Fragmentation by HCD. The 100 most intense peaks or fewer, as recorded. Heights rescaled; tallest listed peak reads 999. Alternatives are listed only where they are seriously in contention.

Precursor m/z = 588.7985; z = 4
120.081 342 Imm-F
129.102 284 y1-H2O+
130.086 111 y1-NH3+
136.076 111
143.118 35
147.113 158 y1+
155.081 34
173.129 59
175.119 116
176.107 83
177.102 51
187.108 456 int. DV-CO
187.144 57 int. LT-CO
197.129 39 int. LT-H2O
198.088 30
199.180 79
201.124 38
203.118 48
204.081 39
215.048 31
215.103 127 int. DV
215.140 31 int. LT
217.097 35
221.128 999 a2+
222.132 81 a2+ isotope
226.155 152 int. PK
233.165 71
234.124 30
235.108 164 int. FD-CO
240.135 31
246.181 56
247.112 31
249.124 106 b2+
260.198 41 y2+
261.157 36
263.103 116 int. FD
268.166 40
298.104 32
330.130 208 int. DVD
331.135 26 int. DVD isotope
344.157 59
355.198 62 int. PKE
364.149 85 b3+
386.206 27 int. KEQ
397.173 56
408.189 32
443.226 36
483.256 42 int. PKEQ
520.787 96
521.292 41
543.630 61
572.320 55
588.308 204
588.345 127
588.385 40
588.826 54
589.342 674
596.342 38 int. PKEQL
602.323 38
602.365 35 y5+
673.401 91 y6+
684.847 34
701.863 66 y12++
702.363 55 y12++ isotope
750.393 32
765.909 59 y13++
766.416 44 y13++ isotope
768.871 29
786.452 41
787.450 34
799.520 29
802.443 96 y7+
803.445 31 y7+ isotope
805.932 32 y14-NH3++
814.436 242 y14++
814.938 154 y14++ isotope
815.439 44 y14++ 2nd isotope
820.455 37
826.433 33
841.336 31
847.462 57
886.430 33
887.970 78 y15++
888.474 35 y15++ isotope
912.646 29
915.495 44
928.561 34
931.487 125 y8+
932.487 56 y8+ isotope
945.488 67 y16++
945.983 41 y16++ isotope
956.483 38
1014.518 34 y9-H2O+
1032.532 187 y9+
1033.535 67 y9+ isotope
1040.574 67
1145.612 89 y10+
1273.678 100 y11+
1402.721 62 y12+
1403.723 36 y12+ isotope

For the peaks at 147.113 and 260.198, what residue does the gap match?
A difference of 113.085 is observed; it matches leucine or isoleucine (L/I), residue mass 113.084.

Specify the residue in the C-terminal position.
K (lysine).

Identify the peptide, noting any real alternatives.
TFDVDFPKEQLTEEAREGIK (prob. 99%)